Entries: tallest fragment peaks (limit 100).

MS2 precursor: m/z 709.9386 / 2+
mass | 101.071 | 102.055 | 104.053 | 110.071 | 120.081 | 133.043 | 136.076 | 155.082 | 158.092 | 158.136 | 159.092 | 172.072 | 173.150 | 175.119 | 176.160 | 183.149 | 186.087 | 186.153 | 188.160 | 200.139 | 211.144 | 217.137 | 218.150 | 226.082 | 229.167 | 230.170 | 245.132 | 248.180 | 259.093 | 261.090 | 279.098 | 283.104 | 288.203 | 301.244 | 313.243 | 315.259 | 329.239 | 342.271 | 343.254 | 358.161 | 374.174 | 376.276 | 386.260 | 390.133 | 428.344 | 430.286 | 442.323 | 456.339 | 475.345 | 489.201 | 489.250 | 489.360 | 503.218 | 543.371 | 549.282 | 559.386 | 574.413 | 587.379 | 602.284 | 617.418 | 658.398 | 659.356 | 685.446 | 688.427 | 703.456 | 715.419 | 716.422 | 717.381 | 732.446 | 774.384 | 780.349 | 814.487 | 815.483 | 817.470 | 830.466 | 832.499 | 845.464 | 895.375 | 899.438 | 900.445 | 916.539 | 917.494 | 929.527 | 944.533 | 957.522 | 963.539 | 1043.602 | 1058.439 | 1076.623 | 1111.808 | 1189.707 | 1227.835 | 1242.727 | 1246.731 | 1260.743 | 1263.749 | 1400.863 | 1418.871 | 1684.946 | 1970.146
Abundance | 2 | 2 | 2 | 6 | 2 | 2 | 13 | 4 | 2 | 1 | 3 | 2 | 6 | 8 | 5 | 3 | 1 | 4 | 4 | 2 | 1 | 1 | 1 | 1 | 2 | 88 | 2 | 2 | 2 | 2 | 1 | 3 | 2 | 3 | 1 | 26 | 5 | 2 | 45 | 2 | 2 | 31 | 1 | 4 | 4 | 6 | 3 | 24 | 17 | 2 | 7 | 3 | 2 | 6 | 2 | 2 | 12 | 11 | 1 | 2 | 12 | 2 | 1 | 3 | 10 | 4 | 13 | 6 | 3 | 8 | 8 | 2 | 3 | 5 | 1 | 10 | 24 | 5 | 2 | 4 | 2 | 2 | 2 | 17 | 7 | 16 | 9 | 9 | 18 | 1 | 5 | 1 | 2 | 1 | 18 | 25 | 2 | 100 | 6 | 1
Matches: {"[TMT6plex]-IIMEEVVK[TMT6plex]": "very high, 99%"}
Modified residues: a TMT 6/10/11-plex tag on the N-terminus and a TMT 6/10/11-plex tag on K8
Molecular formula: C59[13C]8H117N11[15N]2O17S
Monoisotopic mass: 1417.8620 Da
Matched intensity: 65%
Backbone bonds with an ion: 7 of 7
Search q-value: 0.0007
Taxon: Homo sapiens
Annotation: 102.055 is E immonium; 104.053 is M immonium; 230.170 is intact tag; 315.259 is a1; 343.254 is b1; 358.161 is int. EEV; 374.174 is int. IME; 376.276 is y1; 390.133 is int. MEE; 428.344 is a2; 456.339 is b2; 475.345 is y2; 489.201 is int. MEEV; 503.218 is int. IMEE; 559.386 is a3; 574.413 is y3; 587.379 is b3; 685.446 is y4-H2O; 688.427 is a4; 703.456 is y4; 716.422 is b4; 814.487 is y5-H2O; 817.470 is a5; 832.499 is y5; 845.464 is b5; 916.539 is a6; 944.533 is b6; 963.539 is y6; 1043.602 is b7; 1076.623 is y7; 1418.871 is prec

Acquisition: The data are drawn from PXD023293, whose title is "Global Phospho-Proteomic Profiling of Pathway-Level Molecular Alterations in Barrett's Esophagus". The sample under study is from Homo sapiens. Sample details: material: esophageal biopsy; multiplexed: Barrett's esophagus, paired adjacent normal and non-Barrett's control biopsies. Enzyme: trypsin. Measured on Q Exactive HF-X. Fragment peaks have been charge-reduced to 1+ wherever their charge could be determined.